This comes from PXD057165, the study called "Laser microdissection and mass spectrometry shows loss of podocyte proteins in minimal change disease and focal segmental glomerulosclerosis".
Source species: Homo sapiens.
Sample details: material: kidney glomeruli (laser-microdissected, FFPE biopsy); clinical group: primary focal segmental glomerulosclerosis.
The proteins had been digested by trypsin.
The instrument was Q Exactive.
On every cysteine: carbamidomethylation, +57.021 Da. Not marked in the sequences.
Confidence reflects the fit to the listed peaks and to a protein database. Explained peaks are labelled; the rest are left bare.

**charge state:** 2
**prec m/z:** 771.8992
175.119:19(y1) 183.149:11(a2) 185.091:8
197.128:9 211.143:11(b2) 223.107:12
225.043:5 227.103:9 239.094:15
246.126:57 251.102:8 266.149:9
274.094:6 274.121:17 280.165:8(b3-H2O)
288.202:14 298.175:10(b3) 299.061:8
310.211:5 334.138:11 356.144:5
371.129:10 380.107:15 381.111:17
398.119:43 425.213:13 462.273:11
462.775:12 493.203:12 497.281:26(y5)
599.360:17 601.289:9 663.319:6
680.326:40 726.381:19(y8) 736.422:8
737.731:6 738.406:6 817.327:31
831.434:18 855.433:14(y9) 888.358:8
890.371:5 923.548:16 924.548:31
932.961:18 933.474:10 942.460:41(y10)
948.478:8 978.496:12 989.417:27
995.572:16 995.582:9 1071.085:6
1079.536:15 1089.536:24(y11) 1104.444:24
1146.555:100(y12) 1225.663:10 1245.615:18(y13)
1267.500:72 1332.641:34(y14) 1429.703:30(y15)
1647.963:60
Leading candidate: LPSVGFSETGAPGPAR [0.99]
Elemental formula: C68H107N19O22
Monoisotopic mass: 1541.7838 Da
Precursor error: +0.0 ppm
Bonds covered: 10 of 15
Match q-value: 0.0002
Source protein: Periaxin (PRX, Q9BXM0)
Measured neutral mass: 1541.784 Da
Order not fixed by the main ion series: T9-A11, P12-A15